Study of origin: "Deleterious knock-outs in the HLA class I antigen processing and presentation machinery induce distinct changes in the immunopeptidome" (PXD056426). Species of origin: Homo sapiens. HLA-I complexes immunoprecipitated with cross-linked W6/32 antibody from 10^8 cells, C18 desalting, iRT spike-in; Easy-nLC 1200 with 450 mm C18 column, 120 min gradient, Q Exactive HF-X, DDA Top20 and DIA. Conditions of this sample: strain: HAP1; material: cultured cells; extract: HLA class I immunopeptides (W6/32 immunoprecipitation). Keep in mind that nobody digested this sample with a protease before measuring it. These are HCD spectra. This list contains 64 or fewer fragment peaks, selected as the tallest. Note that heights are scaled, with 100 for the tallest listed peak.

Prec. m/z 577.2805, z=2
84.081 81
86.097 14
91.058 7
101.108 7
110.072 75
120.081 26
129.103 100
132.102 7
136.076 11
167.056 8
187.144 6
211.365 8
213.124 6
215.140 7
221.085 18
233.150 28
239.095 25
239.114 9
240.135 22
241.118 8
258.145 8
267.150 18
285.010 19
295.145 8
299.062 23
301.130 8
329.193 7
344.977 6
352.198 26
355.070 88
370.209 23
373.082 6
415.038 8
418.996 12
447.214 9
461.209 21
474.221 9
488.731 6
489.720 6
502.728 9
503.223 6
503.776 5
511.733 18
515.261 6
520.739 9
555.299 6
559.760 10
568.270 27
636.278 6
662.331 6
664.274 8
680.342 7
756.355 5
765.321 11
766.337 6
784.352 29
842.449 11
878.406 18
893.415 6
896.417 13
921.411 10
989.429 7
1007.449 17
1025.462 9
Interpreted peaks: imm(K-NH3) (84.08) | imm(L/I) (86.10) | a(1) (101.11) | imm(H) (110.07) | imm(F) (120.08) | y(1) (132.10) | imm(Y) (136.08) | y(2)-H2O (215.14) | y(2) (233.15) | internal HT (239.11) | b(2)-H2O (240.14) | b(2)-NH3 (241.12) | b(2) (258.15) | internal YH (301.13) | y(3)-H2O (352.20) | y(3) (370.21) | b(7)²⁺ (461.21) | b(4) (474.22) | b(8)-H2O²⁺ (502.73) | b(8)-NH3²⁺ (503.22) | b(8)²⁺ (511.73) | y(4)-H2O (515.26) | precursor-H2O²⁺ (568.27) | y(5)-H2O (662.33) | y(5) (680.34) | a(6) (756.36) | b(6)-H2O (766.34) | b(6) (784.35) | y(7)-H2O (878.41) | a(7) (893.42) | y(7) (896.42) | b(7) (921.41) | y(8)-H2O (1007.45) | y(8) (1025.46)
Peptide: KETDFYHTL
P(correct): 0.99
Modifications: none; Elemental formula: C53H76N12O17; Calculated mass: 1152.5451 Da; Precursor mass error: +1.1 ppm; Intensity explained: 56%; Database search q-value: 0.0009